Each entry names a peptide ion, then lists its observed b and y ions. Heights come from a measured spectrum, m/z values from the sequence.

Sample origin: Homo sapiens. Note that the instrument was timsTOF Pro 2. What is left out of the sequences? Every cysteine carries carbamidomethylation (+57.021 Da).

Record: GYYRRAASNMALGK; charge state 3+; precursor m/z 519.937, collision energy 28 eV
(204.134, 46) y(2),
(317.218, 27) y(3),
(463.236, 45) b(8)++,
(520.257, 49) b(9)++,
(585.777, 60) b(10)++,
(587.827, 31) y(11)++,
(621.296, 100) b(11)++,
(633.339, 26) y(6),
(669.359, 41) y(12)++,
(677.838, 49) b(12)++,
(706.349, 32) b(13)++,
(720.371, 34) y(7),
(1170.547, 21) b(10)

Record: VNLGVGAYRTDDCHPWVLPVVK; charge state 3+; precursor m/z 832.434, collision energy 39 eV
(214.119, 20) b(2),
(246.181, 41) y(2),
(327.203, 64) b(3),
(384.224, 63) b(4),
(442.302, 50) y(4),
(469.297, 65) y(8)++,
(483.293, 64) b(5),
(617.842, 80) y(10)++,
(654.455, 64) y(6),
(675.355, 75) y(11)++,
(711.328, 91) b(13)++,
(779.857, 47) b(14)++,
(828.383, 64) b(15)++,
(840.534, 53) y(7),
(937.587, 84) y(8),
(942.975, 53) y(15)++,
(970.957, 66) b(17)++,
(978.493, 17) y(16)++,
(1007.004, 45) y(17)++,
(1027.499, 55) b(18)++,
(1056.538, 50) y(18)++,
(1076.026, 100) b(19)++,
(1085.049, 50) y(19)++,
(1125.560, 42) b(20)++,
(1141.591, 47) y(20)++,
(1146.590, 67) b(11),
(1175.094, 74) b(21)++,
(1198.613, 31) y(21)++,
(1261.617, 73) b(12),
(1421.648, 46) b(13),
(1558.707, 45) b(14)

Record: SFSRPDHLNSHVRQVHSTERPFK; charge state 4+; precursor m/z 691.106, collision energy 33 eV
(391.234, 43) y(3),
(414.193, 56) b(7)++,
(470.735, 51) b(8)++,
(478.241, 63) b(4),
(547.335, 56) y(4),
(571.273, 42) b(10)++,
(690.321, 53) b(6),
(692.876, 100) y(11)++,
(742.410, 58) y(12)++,
(810.940, 44) y(13)++,
(827.379, 43) b(7),
(831.416, 29) b(14)++,
(864.457, 44) y(7),
(880.951, 28) b(15)++,
(949.480, 77) b(16)++,
(968.019, 43) y(16)++,
(1001.516, 28) y(8),
(1100.585, 25) y(9)

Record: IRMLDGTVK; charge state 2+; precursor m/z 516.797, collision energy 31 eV
(401.233, 25) b(3),
(404.250, 100) y(4),
(514.317, 15) b(4),
(519.277, 29) y(5),
(629.344, 44) b(5),
(686.365, 51) b(6),
(763.402, 25) y(7),
(787.413, 42) b(7),
(886.482, 48) b(8),
(919.503, 18) y(8)

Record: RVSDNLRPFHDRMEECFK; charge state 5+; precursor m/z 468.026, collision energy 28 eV
(294.181, 56) y(2),
(421.236, 67) b(7)++,
(454.212, 49) y(3),
(458.236, 53) b(4),
(500.223, 76) y(7)++,
(557.736, 53) y(8)++,
(572.279, 37) b(5),
(583.254, 53) y(4),
(626.266, 100) y(9)++,
(669.339, 25) b(11)++,
(685.363, 49) b(6),
(699.800, 48) y(10)++,
(712.297, 20) y(5),
(748.326, 56) y(11)++,
(997.454, 52) y(15)++,
(1114.466, 7) y(8)

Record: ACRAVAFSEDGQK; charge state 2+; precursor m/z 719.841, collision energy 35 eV
(558.282, 49) b(5),
(810.363, 96) y(7),
(992.462, 100) b(9),
(1107.489, 67) b(10),
(1164.510, 72) b(11)

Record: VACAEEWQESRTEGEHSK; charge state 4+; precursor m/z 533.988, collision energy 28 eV
(331.143, 24) b(3),
(371.204, 27) y(3),
(402.181, 38) b(4),
(500.246, 35) y(4),
(515.749, 19) y(9)++,
(557.268, 31) y(5),
(580.271, 100) y(10)++,
(644.300, 44) y(11)++,
(660.266, 49) b(6),
(737.339, 36) y(12)++,
(866.382, 60) y(14)++,
(901.901, 54) y(15)++

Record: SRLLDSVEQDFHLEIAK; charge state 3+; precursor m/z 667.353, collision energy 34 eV
(218.150, 34) y(2),
(331.234, 60) y(3),
(355.713, 21) y(6)++,
(357.224, 33) b(3),
(386.222, 66) b(7)++,
(429.248, 53) y(7)++,
(450.743, 57) b(8)++,
(460.277, 31) y(4),
(470.309, 45) b(4),
(486.761, 33) y(8)++,
(550.790, 66) y(9)++,
(572.286, 40) b(10)++,
(573.361, 52) y(5),
(585.336, 46) b(5),
(615.312, 78) y(10)++,
(672.367, 100) b(6),
(708.362, 57) y(12)++,
(710.420, 55) y(6),
(714.349, 55) b(12)++,
(765.875, 23) y(13)++,
(770.891, 77) b(13)++,
(771.436, 90) b(7),
(822.417, 51) y(14)++,
(835.413, 86) b(14)++,
(857.488, 71) y(7),
(878.959, 50) y(15)++,
(891.955, 36) b(15)++,
(900.479, 95) b(8),
(927.473, 65) b(16)++,
(972.515, 38) y(8),
(1028.537, 24) b(9),
(1100.573, 21) y(9),
(1143.564, 27) b(10),
(1229.616, 11) y(10),
(1290.632, 29) b(11),
(1530.743, 28) y(13)

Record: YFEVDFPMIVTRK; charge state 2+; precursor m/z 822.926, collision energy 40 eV
(303.214, 13) y(2),
(311.139, 78) b(2),
(404.262, 39) y(3),
(440.182, 100) b(3),
(503.330, 36) y(4),
(539.250, 52) b(4),
(616.414, 51) y(5),
(654.277, 48) b(5),
(747.455, 39) y(6),
(801.345, 46) b(6),
(844.507, 79) y(7),
(991.576, 87) y(8),
(1106.603, 47) y(9),
(1205.671, 95) y(10),
(1334.714, 26) y(11),
(1481.782, 44) y(12),
(1498.740, 56) b(12)

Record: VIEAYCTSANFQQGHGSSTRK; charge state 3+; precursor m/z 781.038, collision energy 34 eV
(342.202, 28) b(3),
(386.707, 27) y(7)++,
(413.239, 29) b(4),
(576.303, 21) b(5),
(616.810, 14) y(11)++,
(673.832, 26) y(12)++,
(709.350, 28) y(13)++,
(736.333, 20) b(6),
(752.866, 34) y(14)++,
(803.390, 18) y(15)++,
(829.427, 20) y(8),
(883.405, 100) y(16)++,
(957.486, 17) y(9),
(964.937, 24) y(17)++,
(1000.456, 38) y(18)++,
(1064.977, 30) y(19)++,
(1121.519, 19) y(20)++,
(1232.613, 11) y(11)

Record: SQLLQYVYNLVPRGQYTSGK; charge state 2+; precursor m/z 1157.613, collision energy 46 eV
(740.357, 87) y(7),
(993.511, 83) y(9),
(995.520, 100) b(8),
(1205.664, 15) y(11),
(1321.715, 77) b(11),
(1581.838, 85) y(14)

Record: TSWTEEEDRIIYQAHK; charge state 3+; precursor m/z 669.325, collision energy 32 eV
(284.172, 48) y(2),
(375.166, 64) b(3),
(476.214, 30) b(4),
(483.267, 42) y(4),
(514.804, 70) y(8)++,
(572.317, 60) y(9)++,
(636.838, 50) y(10)++,
(646.331, 33) y(5),
(701.360, 18) y(11)++,
(759.415, 35) y(6),
(765.881, 97) y(12)++,
(816.405, 71) y(13)++,
(909.444, 100) y(14)++,
(952.961, 41) y(15)++,
(1247.554, 27) b(10)